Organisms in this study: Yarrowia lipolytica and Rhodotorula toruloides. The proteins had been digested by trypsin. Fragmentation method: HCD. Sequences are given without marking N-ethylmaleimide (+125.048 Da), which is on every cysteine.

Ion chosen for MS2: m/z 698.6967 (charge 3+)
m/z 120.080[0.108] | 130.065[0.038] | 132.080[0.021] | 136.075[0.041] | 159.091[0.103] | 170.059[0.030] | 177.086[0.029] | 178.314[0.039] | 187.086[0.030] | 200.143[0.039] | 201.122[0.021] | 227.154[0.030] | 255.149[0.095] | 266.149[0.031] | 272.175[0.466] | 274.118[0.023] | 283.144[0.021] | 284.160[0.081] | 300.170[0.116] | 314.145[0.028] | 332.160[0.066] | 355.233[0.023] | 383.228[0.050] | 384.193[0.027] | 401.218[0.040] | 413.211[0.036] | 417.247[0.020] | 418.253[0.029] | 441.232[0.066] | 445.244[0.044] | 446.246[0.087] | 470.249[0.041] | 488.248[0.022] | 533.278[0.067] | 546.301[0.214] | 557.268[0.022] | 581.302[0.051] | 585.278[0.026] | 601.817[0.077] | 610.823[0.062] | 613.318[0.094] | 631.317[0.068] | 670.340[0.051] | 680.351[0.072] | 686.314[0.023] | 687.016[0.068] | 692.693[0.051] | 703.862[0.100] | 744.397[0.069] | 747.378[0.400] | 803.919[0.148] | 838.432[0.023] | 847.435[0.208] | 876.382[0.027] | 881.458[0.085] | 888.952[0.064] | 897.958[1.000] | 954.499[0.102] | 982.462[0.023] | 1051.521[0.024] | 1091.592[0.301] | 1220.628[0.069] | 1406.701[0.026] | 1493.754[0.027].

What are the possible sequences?
#1 WITSLSWEPIHLNASSPR | 99%

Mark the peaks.
897.958 is y16(2+), 747.378 is y13(2+), 1091.592 is y10, 546.301 is y10(2+), 847.435 is y15(2+), 803.919 is y14(2+), 300.170 is b2, 159.091 is imm W, 954.499 is y17(2+), 703.862 is y12(2+), 881.458 is y8, 601.817 is y11-18(2+), 1220.628 is y11, 744.397 is y7, 631.317 is y6, 441.232 is y8(2+), 888.952 is y16-18(2+), 610.823 is y11(2+), 692.693 is parent-18(3+), 401.218 is b3, 1493.754 is y13, 838.432 is y15-18(2+), 274.118 is int SW, 488.248 is b4, 201.122 is int SL

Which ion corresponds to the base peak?
mz=897.958; ion=y16(2+); description=the last 16 residues (TSLSWEPIHLNASSPR), charge 2+